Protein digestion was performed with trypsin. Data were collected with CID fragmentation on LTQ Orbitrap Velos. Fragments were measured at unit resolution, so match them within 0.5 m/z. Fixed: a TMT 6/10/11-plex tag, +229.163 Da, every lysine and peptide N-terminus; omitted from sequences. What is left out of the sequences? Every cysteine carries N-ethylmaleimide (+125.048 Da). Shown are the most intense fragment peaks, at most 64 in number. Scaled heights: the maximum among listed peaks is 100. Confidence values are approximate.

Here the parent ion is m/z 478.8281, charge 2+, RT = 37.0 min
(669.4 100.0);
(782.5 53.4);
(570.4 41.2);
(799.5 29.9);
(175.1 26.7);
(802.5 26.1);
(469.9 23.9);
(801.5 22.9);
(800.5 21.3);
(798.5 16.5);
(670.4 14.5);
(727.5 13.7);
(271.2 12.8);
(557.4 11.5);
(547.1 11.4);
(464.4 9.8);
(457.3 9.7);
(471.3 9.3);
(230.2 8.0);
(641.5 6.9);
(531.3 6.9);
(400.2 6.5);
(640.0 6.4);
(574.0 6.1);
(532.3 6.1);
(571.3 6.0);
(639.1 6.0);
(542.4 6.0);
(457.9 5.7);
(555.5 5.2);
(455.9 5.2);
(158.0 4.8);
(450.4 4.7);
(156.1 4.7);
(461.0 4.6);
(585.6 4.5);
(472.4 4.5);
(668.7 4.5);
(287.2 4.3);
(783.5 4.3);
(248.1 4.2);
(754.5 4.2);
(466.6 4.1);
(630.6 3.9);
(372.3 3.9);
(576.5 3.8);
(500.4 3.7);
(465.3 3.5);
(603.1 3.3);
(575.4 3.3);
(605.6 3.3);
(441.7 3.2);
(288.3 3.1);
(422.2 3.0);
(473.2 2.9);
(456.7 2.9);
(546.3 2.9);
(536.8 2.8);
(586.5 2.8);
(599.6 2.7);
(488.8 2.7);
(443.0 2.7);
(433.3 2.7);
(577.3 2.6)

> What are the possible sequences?
GLGLVIR
Assignment confidence: 95%

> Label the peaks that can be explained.
y1-NH3 (158.0), y1 (175.1), y2-NH3 (271.2), b1 (287.2), a2 (372.3), b2 (400.2), b3 (457.3), precursor-H2O 2+ (469.9), y5 (557.4), b4 (570.4), b4 13C (571.3), a5 (641.5), b5 (669.4), y6 (670.4), a6 (754.5), b6 (782.5), b6 13C (783.5)

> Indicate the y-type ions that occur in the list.
y1, y5 and y6.